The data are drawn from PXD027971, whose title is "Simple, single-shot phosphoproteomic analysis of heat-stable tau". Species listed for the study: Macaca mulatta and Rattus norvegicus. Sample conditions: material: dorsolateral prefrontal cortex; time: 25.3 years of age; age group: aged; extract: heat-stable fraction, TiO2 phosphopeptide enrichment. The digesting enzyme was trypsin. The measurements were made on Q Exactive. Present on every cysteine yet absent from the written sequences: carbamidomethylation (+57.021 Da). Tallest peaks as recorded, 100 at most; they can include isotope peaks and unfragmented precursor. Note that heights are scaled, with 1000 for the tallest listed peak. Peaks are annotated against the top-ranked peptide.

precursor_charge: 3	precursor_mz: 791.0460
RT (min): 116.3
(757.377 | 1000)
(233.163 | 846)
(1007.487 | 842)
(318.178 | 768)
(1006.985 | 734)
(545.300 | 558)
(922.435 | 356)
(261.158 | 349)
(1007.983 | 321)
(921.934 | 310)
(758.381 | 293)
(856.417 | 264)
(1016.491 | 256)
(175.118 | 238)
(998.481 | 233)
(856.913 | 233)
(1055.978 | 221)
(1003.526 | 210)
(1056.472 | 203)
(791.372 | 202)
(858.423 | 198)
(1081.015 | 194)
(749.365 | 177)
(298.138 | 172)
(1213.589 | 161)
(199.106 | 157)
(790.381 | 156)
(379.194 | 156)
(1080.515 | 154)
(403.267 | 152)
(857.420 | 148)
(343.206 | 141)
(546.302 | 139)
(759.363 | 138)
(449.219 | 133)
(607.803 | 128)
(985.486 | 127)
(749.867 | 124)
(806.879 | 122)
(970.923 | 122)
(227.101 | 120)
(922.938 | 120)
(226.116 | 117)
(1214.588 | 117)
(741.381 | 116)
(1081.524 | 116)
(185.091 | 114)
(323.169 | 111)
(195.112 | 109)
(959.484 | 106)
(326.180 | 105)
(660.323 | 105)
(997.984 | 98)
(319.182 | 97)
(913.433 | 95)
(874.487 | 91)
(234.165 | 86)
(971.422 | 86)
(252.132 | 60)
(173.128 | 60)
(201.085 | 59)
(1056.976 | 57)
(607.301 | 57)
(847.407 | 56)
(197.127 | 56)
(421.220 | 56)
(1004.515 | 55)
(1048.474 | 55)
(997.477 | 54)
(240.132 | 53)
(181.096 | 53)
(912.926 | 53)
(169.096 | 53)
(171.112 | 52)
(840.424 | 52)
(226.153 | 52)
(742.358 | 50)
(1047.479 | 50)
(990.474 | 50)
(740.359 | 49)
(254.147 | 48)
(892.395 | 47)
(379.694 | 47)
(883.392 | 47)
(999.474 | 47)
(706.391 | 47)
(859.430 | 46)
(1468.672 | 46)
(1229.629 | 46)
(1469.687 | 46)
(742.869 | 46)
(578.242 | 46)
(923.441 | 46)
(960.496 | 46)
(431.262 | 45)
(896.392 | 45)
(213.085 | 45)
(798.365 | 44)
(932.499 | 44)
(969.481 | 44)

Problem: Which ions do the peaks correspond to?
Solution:
175.118 y1
343.206 y3
545.300 y5
660.323 y6
757.377 y7
379.194 y7^2
858.423 y8
959.484 y9
1016.491 y10
798.365 y14^2
970.923 y17^2
1055.978 y19^2
261.158 b2
318.178 b3
431.262 b4
932.499 b8
326.180 y3-NH3
740.359 y7-NH3
840.424 y8-H2O
998.481 y10-H2O
749.365 y14-H3PO4^2
806.879 y15-H3PO4^2
856.417 y16-H3PO4^2
896.392 y16-H2O^2
921.934 y17-H3PO4^2
1006.985 y19-H3PO4^2
1080.515 y20-H3PO4^2
233.163 a2
403.267 a4
169.096 int. PA
171.112 int. GL
181.096 int. TP-H2O
185.091 int. PD-CO
199.106 int. TP
213.085 int. PD
449.219 int. FGLM
234.165 a2 isotope
319.182 b3 isotope
379.694 y7^2 isotope
546.302 y5 isotope
749.867 y14-H3PO4^2 isotope
758.381 y7 isotope
856.913 y16-H3PO4^2 isotope
857.420 y16-H3PO4^2 2nd isotope
859.430 y8 isotope
922.435 y17-H3PO4^2 isotope
922.938 y17-H3PO4^2 2nd isotope
923.441 y17-H3PO4^2 3rd isotope
960.496 y9 isotope
971.422 y17^2 isotope
1007.487 y19-H3PO4^2 isotope
1007.983 y19-H3PO4^2 2nd isotope
1056.472 y19^2 isotope
1056.976 y19^2 2nd isotope
1081.015 y20-H3PO4^2 isotope
1081.524 y20-H3PO4^2 2nd isotope

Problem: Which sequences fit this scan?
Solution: IFGLMVDRQS[+79.9663]QGTTPDTTPAR
Estimated probability: 98%

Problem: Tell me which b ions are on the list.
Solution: b2, b3, b4 and b8.

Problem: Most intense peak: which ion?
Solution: It is y7 at m/z 757.377: the last 7 residues (PDTTPAR), charge 1+.

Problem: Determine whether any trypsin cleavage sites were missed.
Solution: It contains 1, located after R8.